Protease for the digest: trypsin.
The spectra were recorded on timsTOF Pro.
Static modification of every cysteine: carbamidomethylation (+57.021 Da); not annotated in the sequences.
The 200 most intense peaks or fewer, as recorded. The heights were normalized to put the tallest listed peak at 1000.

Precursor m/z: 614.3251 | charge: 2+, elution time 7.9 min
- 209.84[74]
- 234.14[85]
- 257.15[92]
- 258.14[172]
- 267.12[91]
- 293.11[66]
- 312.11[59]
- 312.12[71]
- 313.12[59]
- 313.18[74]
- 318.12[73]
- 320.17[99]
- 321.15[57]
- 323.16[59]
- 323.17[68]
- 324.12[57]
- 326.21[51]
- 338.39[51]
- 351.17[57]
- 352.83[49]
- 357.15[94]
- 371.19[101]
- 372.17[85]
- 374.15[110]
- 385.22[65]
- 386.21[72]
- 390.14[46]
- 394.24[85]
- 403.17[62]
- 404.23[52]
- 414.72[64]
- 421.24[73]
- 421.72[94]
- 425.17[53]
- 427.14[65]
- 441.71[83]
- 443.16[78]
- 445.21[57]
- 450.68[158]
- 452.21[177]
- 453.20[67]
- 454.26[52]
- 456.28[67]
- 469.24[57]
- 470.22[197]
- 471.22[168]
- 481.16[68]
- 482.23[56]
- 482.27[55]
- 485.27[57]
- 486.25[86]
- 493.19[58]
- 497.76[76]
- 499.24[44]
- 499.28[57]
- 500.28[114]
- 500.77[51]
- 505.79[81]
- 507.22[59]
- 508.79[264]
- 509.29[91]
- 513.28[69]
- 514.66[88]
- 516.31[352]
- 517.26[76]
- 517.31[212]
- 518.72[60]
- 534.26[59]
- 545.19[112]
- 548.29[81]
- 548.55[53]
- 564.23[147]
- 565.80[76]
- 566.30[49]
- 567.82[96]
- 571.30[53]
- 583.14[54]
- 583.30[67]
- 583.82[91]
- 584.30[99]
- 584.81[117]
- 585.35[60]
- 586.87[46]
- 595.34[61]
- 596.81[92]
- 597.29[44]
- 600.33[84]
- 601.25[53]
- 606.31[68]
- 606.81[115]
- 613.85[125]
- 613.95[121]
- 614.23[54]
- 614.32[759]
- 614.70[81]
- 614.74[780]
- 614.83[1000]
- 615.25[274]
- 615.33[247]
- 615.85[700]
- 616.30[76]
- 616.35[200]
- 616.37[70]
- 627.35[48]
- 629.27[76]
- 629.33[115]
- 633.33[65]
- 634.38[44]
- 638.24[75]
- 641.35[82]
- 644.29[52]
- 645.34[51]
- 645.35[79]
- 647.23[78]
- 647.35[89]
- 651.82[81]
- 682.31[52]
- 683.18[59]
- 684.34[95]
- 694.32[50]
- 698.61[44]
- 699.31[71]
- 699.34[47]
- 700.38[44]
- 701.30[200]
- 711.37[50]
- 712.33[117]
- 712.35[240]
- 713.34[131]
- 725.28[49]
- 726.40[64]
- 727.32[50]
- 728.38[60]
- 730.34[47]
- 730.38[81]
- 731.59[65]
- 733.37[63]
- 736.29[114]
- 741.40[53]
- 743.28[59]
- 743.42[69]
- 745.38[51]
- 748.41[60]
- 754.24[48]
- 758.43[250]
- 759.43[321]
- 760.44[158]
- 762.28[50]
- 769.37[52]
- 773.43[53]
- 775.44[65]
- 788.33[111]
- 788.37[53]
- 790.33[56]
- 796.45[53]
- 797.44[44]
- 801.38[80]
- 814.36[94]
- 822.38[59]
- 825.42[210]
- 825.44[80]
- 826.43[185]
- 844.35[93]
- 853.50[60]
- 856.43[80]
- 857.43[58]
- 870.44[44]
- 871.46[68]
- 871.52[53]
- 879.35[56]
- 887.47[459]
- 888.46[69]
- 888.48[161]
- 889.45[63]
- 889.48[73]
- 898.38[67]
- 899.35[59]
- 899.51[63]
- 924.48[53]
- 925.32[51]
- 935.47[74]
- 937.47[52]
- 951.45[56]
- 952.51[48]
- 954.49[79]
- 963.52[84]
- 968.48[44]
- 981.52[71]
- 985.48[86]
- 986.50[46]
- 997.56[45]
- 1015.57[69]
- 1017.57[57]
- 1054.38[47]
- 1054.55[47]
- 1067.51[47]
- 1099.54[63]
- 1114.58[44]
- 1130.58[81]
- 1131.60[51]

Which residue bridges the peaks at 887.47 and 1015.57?
The step is 128.10; lysine (K) has residue mass 128.09 and matches it.

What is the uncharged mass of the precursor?
It is 1226.636 Da, since (m/z − 1.00728) × 2 gives that value.

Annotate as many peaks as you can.
614.83  precursor++ 13C
614.32  precursor++
887.47  y7
516.31  y4
758.43  y6
615.33  precursor++ 13C2
712.35  b6
517.31  y4 13C
470.22  b4
452.21  b4-H2O
258.14  y2-NH3
888.48  y7 13C
371.19  internal-EIQ
486.25  internal-DKEL
372.17  internal-ELE
1130.58  y9
825.44  b7
645.35  y5
565.80  y9++
313.18  a3
935.47  b8-H2O
889.48  y7 13C2
386.21  y3-NH3
1015.57  y8
323.17  b3-H2O
583.30  b5
453.20  b4-NH3
385.22  y3-H2O
499.28  y4-NH3
741.40  y6-NH3
694.32  b6-H2O
627.35  y5-H2O
997.56  y8-H2O
870.44  y7-NH3

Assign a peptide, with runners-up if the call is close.
1) PDKELEIQQK (99%)

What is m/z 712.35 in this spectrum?
Ion b6 is the peak at m/z 712.35: the first 6 residues (PDKELE), charge 1+.

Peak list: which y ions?
y4, y5, y6, y7, y8 and y9.